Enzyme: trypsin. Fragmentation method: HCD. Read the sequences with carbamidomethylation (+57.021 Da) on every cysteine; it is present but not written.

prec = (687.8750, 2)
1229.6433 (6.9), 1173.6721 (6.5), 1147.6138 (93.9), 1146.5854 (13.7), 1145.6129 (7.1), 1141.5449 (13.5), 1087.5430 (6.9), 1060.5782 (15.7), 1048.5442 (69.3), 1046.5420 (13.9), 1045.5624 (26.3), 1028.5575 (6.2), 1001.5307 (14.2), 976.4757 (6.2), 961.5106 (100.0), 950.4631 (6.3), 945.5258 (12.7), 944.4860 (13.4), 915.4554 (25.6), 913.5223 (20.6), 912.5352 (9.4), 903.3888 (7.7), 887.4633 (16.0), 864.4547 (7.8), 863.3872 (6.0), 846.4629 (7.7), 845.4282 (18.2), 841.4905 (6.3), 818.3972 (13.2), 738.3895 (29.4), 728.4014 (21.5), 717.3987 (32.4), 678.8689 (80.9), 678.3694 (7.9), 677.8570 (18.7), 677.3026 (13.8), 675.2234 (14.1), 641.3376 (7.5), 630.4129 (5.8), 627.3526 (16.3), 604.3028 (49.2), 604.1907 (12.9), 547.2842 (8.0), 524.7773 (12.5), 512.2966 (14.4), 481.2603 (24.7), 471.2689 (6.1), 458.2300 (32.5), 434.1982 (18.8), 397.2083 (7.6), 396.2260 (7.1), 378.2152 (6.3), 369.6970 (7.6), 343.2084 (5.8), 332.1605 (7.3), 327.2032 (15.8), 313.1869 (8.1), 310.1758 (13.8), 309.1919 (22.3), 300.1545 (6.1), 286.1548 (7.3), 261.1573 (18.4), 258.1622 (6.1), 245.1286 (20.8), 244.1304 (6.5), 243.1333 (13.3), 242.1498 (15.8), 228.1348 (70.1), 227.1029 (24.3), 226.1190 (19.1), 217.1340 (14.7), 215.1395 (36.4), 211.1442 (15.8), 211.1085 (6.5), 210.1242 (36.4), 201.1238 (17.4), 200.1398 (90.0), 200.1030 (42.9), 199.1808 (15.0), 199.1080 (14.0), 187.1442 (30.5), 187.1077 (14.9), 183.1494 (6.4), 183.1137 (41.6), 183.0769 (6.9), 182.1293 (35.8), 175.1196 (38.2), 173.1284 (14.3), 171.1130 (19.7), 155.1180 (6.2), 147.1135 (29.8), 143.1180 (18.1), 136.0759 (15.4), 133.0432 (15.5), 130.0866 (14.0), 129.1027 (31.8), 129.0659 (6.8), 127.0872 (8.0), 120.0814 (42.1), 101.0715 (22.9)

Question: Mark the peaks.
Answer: 175.1196 (y1), 434.1982 (y4), 547.2842 (y5), 604.3028 (y6), 717.3987 (y7), 864.4547 (y8), 961.5106 (y9), 481.2603 (y9++), 1048.5442 (y10), 524.7773 (y10++), 1147.6138 (y11), 228.1348 (b2), 327.2032 (b3), 944.4860 (y9-NH3), 1229.6433 (y12-NH3), 210.1242 (b2-H2O), 211.1085 (b2-NH3), 309.1919 (b3-H2O), 310.1758 (b3-NH3), 396.2260 (b4-H2O), 397.2083 (b4-NH3), 641.3376 (b6-NH3), 101.0715 (a1), 200.1398 (a2), 678.8689 (precursor-H2O++), 143.1180 (internal-LG-CO), 171.1130 (internal-LG), 173.1284 (internal-IS-CO), 183.1137 (internal-IS-H2O), 187.1077 (internal-VS), 201.1238 (internal-IS), 217.1340 (internal-PF-CO), 245.1286 (internal-PF), 332.1605 (internal-SPF), 120.0814 (imm. F)

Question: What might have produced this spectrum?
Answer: QVVSPFLGISGDR 99%

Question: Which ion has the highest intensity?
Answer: The peak at m/z 961.5106 is y9: the last 9 residues (PFLGISGDR), charge 1+.

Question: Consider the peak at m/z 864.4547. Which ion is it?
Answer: The peak at m/z 864.4547 comes from y8, that is, the last 8 residues (FLGISGDR), charge 1+.